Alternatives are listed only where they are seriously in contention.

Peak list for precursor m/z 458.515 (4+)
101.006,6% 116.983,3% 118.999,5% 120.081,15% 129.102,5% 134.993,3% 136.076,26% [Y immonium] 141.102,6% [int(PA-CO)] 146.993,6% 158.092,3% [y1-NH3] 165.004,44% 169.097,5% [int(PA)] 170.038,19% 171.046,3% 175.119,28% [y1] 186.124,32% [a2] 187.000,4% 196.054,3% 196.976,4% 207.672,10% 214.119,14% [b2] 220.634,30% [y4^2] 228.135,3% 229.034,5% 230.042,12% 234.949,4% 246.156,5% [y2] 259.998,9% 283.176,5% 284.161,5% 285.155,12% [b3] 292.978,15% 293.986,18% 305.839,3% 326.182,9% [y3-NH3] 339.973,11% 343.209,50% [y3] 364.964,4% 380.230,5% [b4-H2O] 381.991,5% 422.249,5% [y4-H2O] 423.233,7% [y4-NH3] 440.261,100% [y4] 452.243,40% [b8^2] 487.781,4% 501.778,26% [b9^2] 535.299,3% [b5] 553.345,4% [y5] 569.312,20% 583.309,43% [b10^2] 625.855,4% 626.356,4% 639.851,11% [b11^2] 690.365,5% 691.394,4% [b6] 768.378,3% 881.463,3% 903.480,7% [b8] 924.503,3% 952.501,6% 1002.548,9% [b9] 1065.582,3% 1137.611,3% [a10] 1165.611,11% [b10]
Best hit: (+57.02)-GVALHRPDVYLLPPAR (leaning, 75%); else other (doubtful, 25%)

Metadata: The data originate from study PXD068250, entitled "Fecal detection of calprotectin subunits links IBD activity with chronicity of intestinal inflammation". Source organism: Homo sapiens. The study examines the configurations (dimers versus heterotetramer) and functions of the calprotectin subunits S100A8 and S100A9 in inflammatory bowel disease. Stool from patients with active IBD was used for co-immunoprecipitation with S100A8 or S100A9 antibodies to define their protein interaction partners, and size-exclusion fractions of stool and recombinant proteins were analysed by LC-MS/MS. Proteins were digested with trypsin. Fragmentation: HCD; instrument: Orbitrap Eclipse.